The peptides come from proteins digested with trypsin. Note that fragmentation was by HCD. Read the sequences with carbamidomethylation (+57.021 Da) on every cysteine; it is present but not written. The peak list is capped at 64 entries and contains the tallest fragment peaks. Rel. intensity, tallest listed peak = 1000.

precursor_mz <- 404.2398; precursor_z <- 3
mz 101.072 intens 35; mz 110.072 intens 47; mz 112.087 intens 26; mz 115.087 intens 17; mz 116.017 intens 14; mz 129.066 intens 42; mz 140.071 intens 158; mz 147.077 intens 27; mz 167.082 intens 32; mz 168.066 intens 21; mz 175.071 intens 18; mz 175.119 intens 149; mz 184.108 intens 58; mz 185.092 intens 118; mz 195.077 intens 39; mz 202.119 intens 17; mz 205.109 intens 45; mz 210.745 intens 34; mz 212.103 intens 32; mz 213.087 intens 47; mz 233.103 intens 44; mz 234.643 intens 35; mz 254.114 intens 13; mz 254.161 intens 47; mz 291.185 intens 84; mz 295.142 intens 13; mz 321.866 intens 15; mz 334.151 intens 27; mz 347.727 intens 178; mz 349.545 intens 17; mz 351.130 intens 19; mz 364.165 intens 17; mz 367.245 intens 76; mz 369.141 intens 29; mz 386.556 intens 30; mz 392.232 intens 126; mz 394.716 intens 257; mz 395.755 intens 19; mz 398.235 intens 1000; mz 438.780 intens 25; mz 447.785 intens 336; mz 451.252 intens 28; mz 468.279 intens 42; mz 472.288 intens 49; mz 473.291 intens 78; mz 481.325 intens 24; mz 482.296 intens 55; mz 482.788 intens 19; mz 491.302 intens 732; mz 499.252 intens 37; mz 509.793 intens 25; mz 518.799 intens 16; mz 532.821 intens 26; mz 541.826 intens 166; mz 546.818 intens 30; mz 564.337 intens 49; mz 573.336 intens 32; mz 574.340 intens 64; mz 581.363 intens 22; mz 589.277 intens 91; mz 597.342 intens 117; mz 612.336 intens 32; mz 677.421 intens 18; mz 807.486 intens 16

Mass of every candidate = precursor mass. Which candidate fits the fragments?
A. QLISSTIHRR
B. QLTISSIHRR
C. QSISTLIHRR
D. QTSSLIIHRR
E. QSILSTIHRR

D (QTSSLIIHRR). b and y ions that find a matching peak: 7 for A, 7 for B, 8 for C, 10 for D and 7 for E.

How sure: 0.99
Peak assignments:
101.072	a1
110.072	imm H
112.087	imm R-NH3
147.077	internal SS-CO
175.071	internal SS
175.119	y1
202.119	a2
212.103	b2-H2O
213.087	b2-NH3
234.643	y3++
291.185	y4++
347.727	y5++
395.755	y6-NH3++
398.235	parent-H2O+++
438.780	y7-H2O++
447.785	y7++
451.252	y3-NH3
468.279	y3
482.296	y8-H2O++
482.788	y8-NH3++
491.302	y8++
499.252	b5-H2O
509.793	b9-H2O++
518.799	b9++
532.821	y9-H2O++
541.826	y9++
564.337	y4-NH3
581.363	y4
612.336	b6-H2O
677.421	y5-NH3